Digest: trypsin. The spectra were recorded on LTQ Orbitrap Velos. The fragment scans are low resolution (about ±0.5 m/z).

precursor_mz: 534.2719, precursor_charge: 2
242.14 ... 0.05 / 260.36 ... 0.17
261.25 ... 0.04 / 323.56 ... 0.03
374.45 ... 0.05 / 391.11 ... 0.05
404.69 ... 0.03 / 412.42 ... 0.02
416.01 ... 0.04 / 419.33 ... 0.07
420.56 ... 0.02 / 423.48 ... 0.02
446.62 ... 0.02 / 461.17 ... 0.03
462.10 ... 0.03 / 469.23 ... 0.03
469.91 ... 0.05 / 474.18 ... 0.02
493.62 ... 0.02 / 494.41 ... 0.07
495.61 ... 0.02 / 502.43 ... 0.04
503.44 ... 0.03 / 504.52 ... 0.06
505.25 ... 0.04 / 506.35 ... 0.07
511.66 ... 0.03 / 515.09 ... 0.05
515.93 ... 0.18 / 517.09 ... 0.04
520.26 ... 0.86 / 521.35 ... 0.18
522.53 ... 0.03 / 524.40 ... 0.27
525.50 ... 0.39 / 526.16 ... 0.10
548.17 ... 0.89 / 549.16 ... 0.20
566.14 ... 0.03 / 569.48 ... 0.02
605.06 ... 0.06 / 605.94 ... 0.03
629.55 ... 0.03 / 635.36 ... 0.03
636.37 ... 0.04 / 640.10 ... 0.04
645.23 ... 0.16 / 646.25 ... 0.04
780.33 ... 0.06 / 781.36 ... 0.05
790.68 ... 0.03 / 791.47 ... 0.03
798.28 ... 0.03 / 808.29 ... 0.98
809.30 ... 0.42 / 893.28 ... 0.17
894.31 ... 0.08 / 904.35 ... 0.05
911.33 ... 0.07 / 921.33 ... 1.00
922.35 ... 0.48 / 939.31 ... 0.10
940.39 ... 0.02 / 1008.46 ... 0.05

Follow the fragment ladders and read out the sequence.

A neutral mass of 1066.529 Da follows from the precursor at m/z 534.2719 with charge 2+.

Series: y; read from: C-terminus; start: water plus a proton (19.018):
y(n) 520.26: +501.24 = a gap, not read here
y(n) 798.28: +278.02 = a mass that would fit C(+45.99) + E, or D + Y, or F + M, or M + M(+15.99)
y(n) 911.33: +113.05 = L/I
From the last y ion to the whole peptide (MH+): 156.21 = R

Here is the b series, read from the N-terminus and starting from a proton (1.007):
b(n) 548.17: +547.16 = a gap, not read here
b(n) 645.23: +97.06 = P
b(n) 808.29: +163.06 = Y
b(n) 921.33: +113.04 = L/I
From the last b ion to the whole peptide (MH+ - H2O): 128.20 = K/Q

These steps get as far as RL<278.02>PYL(K/Q), leaving the gaps open. Any L could be I.

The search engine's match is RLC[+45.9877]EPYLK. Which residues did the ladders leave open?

The gap of 278.02 is C[+45.9877]E, calculated 278.039.
Whole peptide: calculated 1066.530 Da, measured 1066.529.

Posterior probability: 99%
Labelled peaks:
  391.11 a3
  520.26 y4
  521.35 y4 iso1
  525.50 parent-H2O++
  526.16 parent-NH3++
  548.17 b4
  549.16 b4 iso1
  645.23 b5
  646.25 b5 iso1
  798.28 y6
  808.29 b6
  809.30 b6 iso1
  893.28 y7-H2O
  894.31 y7-H2O iso1
  904.35 b7-NH3
  911.33 y7
  921.33 b7
  922.35 b7 iso1